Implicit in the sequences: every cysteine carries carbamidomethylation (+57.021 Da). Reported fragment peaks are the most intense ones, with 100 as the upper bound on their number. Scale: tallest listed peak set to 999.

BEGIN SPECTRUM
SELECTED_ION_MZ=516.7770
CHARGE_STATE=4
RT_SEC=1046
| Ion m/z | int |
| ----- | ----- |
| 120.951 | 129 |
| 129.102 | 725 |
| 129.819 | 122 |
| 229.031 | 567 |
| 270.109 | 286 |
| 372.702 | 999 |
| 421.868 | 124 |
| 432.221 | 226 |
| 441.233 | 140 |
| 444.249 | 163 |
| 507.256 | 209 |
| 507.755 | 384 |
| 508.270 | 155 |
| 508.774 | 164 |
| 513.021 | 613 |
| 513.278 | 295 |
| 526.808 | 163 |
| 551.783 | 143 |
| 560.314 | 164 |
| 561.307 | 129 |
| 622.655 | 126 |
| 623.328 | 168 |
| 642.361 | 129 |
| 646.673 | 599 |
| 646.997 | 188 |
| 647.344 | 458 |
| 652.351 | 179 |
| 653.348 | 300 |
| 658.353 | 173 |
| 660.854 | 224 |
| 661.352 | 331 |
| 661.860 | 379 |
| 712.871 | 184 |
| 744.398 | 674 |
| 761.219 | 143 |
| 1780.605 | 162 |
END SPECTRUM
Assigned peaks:
ion	m/z
y4+	432.221
y5+ +K	560.314
y6+ +S	647.344
y7+ +P	744.398
y7++	372.702
y10++ +PGD	507.256
b6+	642.361
b13++	660.854
int PGD	270.109
b13++ M+1	661.352
ID: KAANRTPPKSPGDPSKDRAA
Probability correct: 0.90
Chemical formula: C86H146N30O29
Intensity explained: 36%
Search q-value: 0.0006
From protein: Tubulin polymerization-promoting protein (TPPP, O94811)
Position in protein: 9-28
Protein's organism: Homo sapiens
Measured neutral mass: 2063.079 Da
Order not shown by the fragments: K1-T6, P7-S10, P11-D13, D17-A20

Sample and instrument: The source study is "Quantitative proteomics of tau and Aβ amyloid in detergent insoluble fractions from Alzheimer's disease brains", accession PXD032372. Organism of origin: Homo sapiens. Sample conditions: material: frontal cortex; clinical group: Alzheimer's disease. Protease for the digest: Lys-N. Setup: Orbitrap Eclipse, HCD.